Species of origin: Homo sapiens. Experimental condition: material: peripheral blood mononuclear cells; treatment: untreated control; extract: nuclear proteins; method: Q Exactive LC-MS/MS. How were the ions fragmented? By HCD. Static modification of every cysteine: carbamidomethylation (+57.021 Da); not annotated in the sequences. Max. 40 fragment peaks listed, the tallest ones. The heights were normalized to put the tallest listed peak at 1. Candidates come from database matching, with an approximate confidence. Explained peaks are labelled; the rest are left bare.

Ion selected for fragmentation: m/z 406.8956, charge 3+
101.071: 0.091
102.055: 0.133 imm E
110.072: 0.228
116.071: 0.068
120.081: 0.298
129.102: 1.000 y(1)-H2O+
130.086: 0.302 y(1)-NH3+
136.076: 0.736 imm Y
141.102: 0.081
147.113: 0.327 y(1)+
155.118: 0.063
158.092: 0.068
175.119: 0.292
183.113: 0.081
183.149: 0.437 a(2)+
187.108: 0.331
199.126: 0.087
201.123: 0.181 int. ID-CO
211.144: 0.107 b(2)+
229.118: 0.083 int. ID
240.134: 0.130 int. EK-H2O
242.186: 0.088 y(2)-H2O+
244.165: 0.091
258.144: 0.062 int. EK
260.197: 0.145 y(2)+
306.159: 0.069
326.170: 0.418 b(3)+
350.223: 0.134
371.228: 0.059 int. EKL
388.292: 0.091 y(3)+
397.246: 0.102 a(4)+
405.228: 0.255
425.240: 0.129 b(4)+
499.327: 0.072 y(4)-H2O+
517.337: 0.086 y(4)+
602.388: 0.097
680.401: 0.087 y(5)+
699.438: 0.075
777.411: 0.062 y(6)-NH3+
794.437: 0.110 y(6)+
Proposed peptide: PIDVNYEKLK
Estimated probability: 0.99
PTMs: none | Elemental formula: C56H91N13O17 | Precursor mass error: -0.5 ppm | Share of listed intensity explained: 67%